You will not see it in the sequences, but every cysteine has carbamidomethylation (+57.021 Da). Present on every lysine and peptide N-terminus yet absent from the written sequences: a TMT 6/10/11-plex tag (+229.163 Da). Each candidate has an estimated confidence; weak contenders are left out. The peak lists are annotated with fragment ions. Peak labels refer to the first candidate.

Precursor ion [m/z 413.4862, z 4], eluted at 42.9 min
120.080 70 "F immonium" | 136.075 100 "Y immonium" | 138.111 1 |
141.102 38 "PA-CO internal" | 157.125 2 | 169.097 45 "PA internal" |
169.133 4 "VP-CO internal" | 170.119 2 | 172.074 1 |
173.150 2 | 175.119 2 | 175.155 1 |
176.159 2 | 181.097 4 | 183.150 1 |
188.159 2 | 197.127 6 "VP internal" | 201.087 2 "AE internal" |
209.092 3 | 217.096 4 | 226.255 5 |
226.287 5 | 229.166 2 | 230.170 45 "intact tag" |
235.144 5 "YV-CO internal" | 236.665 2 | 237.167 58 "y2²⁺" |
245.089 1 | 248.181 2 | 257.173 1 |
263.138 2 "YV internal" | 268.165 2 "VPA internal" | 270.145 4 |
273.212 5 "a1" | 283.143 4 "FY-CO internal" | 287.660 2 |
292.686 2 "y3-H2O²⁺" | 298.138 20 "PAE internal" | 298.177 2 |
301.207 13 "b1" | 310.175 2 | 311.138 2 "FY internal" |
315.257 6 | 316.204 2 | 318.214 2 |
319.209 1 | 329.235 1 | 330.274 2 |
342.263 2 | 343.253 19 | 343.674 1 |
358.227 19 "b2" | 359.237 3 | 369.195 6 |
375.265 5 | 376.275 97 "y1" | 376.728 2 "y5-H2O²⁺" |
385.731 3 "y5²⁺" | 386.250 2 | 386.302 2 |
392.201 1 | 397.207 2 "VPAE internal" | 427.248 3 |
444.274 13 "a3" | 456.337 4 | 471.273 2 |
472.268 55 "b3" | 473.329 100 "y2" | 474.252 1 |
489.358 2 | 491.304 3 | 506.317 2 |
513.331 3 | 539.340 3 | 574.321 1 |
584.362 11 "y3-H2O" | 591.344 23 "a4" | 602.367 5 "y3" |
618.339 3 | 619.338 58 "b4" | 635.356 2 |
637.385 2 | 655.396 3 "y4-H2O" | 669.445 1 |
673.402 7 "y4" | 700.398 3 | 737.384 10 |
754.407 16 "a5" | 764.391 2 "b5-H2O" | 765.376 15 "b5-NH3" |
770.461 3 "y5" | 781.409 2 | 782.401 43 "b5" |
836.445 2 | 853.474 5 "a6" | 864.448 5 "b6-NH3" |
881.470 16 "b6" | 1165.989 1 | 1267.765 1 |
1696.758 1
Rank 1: AGNFYVPAEPK
Probability correct: 99%
Lower-ranked matches: none in contention
Chemical formula: C72[13C]8H121N15[15N]2O20; Calculated monoisotopic mass: 1649.9183 Da; Share of listed intensity explained: 85%; Bond coverage: 10 of 10

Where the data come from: Species of origin: Homo sapiens. Sample conditions: strain: SaOS-2; material: osteosarcoma cells; tmt mix: MST4 overexpression and empty vector control, three replicates each. The digesting enzyme was trypsin. Spectra from Orbitrap Fusion, fragmentation method HCD.